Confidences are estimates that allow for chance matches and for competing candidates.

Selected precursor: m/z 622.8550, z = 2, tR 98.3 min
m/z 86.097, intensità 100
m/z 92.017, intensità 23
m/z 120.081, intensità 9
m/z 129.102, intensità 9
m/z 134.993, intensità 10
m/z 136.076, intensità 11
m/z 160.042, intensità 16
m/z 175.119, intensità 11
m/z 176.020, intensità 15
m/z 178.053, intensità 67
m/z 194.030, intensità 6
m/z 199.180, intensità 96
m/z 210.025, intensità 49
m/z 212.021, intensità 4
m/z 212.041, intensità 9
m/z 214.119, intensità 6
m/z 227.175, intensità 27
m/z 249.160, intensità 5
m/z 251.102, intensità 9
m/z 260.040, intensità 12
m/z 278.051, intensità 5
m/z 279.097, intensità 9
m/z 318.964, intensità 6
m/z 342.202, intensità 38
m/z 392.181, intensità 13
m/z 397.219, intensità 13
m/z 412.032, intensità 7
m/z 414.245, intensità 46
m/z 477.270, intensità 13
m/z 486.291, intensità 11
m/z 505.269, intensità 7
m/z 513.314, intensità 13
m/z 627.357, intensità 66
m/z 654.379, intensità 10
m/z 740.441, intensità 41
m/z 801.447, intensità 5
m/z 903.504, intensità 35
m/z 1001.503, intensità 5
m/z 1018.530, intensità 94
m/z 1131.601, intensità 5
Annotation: imm L/I = 86.097, a2 = 199.180, y9 = 1018.530, y6 = 627.357, y4 = 414.245, y7 = 740.441, b3 = 342.202, y8 = 903.504, b2 = 227.175, y5 = 513.314, int(IDY) = 392.181, a4 = 477.270, y4-NH3 = 397.219, y1 = 175.119, imm Y = 136.076, int(DY-CO) = 251.102, int(DY) = 279.097, b4 = 505.269, int(NV) = 214.119, y9-NH3 = 1001.503
Proposed peptide: LIDYINVPAAR (99%)
Theoretical neutral mass: 1243.6925 Da
Mass error: +2.4 ppm
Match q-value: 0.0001
Observed mass: 1243.695 Da

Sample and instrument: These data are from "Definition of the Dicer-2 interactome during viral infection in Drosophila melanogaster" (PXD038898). The biological source of the sample is Drosophila melanogaster. Sample details: material: whole adult flies; extract: anti-GFP immunoprecipitate. Proteolysis: trypsin. For these measurements the instrument was Q Exactive.